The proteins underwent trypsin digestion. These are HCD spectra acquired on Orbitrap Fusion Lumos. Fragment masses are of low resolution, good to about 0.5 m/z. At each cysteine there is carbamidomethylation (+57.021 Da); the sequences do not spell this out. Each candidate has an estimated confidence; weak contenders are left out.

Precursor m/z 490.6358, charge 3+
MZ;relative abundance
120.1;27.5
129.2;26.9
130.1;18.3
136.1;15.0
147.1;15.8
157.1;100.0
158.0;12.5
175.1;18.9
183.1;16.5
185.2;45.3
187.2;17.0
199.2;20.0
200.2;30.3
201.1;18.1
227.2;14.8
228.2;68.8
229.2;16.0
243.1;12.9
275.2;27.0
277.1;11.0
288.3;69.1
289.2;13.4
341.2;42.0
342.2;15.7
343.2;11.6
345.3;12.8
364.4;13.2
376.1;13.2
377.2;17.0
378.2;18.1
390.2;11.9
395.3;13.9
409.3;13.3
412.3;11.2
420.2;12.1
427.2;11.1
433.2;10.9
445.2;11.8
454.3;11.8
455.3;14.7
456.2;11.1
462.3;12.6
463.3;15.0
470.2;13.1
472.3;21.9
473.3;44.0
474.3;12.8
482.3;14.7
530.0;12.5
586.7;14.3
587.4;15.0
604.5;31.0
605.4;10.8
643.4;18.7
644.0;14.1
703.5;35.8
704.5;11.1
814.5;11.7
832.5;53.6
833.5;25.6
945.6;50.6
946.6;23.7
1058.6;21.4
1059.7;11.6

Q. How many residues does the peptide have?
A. Length: 13 residues.

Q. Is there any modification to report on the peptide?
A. No, none to report.

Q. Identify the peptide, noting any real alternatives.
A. ALLNLLEVLTDKK [secure]

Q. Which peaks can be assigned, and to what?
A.
* 147.1 = y1
* 157.1 = a2
* 185.2 = b2
* 275.2 = y2
* 390.2 = y3
* 395.3 = b4-NH3
* 412.3 = b4
* 473.3 = y8++
* 530.0 = y9++
* 604.5 = y5
* 605.4 = y5 M+1
* 643.4 = y11++
* 703.5 = y6
* 704.5 = y6 M+1
* 832.5 = y7
* 833.5 = y7 M+1
* 945.6 = y8
* 946.6 = y8 M+1
* 1058.6 = y9
* 1059.7 = y9 M+1

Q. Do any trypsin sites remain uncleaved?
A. Missed cleavages: 1; C-terminal to K12.

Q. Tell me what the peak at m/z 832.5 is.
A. m/z 832.5 is due to y7, that is, the last 7 residues (EVLTDKK), charge 1+.

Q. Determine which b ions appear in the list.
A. b2 and b4.

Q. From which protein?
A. Calponin-homology (CH) domain-containing protein (A0A913YNW9), residues 70 to 82.